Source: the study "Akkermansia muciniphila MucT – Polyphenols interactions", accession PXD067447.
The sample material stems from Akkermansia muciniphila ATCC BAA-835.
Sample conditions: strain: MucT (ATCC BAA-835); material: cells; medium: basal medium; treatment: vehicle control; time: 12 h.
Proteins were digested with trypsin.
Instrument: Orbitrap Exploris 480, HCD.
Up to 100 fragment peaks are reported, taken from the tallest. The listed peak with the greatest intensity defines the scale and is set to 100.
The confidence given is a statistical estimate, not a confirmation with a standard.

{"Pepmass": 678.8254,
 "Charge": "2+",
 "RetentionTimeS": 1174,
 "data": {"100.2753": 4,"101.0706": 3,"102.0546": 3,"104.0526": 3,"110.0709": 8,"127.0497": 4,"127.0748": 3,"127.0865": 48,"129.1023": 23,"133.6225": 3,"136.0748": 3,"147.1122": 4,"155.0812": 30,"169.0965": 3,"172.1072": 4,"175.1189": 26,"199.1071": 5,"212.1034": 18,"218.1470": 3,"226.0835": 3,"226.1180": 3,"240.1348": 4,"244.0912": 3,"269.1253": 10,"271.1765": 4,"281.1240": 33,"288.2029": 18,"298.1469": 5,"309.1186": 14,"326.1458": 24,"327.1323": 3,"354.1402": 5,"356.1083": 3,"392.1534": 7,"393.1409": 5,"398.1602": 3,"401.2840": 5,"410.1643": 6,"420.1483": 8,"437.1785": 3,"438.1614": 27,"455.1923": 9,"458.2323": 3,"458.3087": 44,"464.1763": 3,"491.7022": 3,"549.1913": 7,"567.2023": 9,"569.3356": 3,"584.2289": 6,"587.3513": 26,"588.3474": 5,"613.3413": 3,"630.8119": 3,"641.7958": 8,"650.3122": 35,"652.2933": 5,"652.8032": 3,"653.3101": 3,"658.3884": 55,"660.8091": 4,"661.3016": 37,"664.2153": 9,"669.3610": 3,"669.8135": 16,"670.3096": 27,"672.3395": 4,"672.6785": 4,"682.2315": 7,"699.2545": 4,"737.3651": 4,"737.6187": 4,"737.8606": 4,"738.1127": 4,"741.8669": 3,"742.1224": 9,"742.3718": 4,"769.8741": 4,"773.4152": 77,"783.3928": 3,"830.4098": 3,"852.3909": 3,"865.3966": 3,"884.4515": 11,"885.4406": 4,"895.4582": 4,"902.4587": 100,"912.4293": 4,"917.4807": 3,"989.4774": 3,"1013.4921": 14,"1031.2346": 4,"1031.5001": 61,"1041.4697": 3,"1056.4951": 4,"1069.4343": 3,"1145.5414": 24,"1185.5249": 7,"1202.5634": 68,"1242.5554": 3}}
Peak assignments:
ion	m/z
imm(E)	102.0546
a2	127.0865
b2	155.0812
y1	175.1189
b3	212.1034
internal NE-H2O	226.0835
internal NE	244.0912
internal PGN	269.1253
y2-NH3	271.1765
y2	288.2029
b4-NH3	309.1186
b4	326.1458
y3	401.2840
b5-H2O	437.1785
b5-NH3	438.1614
b5	455.1923
y4	458.3087
b6-NH3	567.2023
y5-H2O	569.3356
b6	584.2289
y5	587.3513
y12-NH3++	641.7958
y12++	650.3122
y6	658.3884
prec-H2O++	669.8135
prec-NH3++	670.3096
b7-NH3	682.2315
b7	699.2545
y7	773.4152
y8-H2O	884.4515
y8	902.4587
y9-H2O	1013.4921
y9	1031.5001
b11	1069.4343
y10	1145.5414
y11	1202.5634
Best candidate: GPGNEEDAEGIIR [99%]
Modified residues: none
Calculated monoisotopic mass: 1355.6317 Da
Mass error: +3.3 ppm
Intensity explained: 71%
Protein match: Enterotoxin (Amuc_0216, B2UMB0)
Position in protein: 578-590
Organism: Akkermansia muciniphila
Measured neutral mass: 1355.636 Da